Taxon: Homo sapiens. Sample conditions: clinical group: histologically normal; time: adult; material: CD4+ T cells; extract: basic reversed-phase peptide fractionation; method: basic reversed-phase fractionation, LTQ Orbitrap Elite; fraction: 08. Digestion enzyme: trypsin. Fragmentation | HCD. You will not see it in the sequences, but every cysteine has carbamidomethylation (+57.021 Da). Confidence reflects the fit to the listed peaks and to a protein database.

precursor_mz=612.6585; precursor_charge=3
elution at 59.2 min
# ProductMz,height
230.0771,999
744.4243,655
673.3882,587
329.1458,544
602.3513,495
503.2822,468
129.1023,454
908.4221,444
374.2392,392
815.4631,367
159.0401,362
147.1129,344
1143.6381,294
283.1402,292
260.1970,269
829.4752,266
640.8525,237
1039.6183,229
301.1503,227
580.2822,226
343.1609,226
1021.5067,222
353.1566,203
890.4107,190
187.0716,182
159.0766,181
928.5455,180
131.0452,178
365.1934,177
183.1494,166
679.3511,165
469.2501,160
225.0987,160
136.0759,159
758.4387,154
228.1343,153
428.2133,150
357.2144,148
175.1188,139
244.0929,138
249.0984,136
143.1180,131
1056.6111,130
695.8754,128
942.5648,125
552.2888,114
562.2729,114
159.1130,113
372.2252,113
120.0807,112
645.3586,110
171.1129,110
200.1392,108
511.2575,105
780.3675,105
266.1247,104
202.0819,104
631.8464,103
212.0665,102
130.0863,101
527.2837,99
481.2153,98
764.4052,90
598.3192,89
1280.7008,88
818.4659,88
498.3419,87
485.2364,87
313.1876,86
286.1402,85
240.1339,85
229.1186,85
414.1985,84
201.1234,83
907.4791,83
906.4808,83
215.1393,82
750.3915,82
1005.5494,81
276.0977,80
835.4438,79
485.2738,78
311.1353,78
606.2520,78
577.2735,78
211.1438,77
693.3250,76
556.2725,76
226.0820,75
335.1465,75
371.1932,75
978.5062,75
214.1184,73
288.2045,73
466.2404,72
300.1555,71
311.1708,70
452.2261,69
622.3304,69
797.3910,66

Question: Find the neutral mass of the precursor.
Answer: Result 1834.954 Da; calc: (m/z − 1.00728) × 3.

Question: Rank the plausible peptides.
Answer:
#1 [Carbamyl]-DAVVQHSQLAAAVENLK | confident, 99%

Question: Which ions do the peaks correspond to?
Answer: y1-H2O+ 129.1023; y1-NH3+ 130.0863; a1+ 131.0452; int(AV-CO) 143.1180; y1+ 147.1129; b1+ 159.0401; int(AV) 171.1129; int(VQ-CO) 200.1392; int(VE-CO) 201.1234; a2+ 202.0819; b2-H2O+ 212.0665; int(AAA) 214.1184; int(HS) 225.0987; int(EN-H2O) 226.0820; int(VQ) 228.1343; int(VE) 229.1186; b2+ 230.0771; int(EN) 244.0929; y2+ 260.1970; int(QH) 266.1247; int(AVE) 300.1555; a3+ 301.1503; b3-H2O+ 311.1353; int(QLA) 313.1876; b3+ 329.1458; int(QHS-H2O) 335.1465; int(VEN) 343.1609; int(QHS) 353.1566; y3-NH3+ 357.2144; int(VQH) 365.1934; int(AAVE) 371.1932; y3+ 374.2392; int(AVEN) 414.1985; b4+ 428.2133; int(VQHS) 452.2261; int(HSQL) 466.2404; int(QHSQ) 481.2153; y4-H2O+ 485.2738; y4+ 503.2822; b9++ 511.2575; b5+ 556.2725; y5+ 602.3513; y12-H2O++ 631.8464; y12++ 640.8525; y6+ 673.3882; b6+ 693.3250; y13-H2O++ 695.8754; y7+ 744.4243; b7+ 780.3675; y8+ 815.4631; b8-H2O+ 890.4107; b8+ 908.4221; y9+ 928.5455; b9+ 1021.5067; y10+ 1056.6111; y11+ 1143.6381; y12+ 1280.7008

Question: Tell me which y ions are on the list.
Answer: y1, y2, y3, y4, y5, y6, y7, y8, y9, y10, y11 and y12.

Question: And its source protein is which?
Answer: Exocyst complex component 3 (EXOC3, O60645), residues 101 to 117.

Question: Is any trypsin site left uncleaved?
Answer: None present.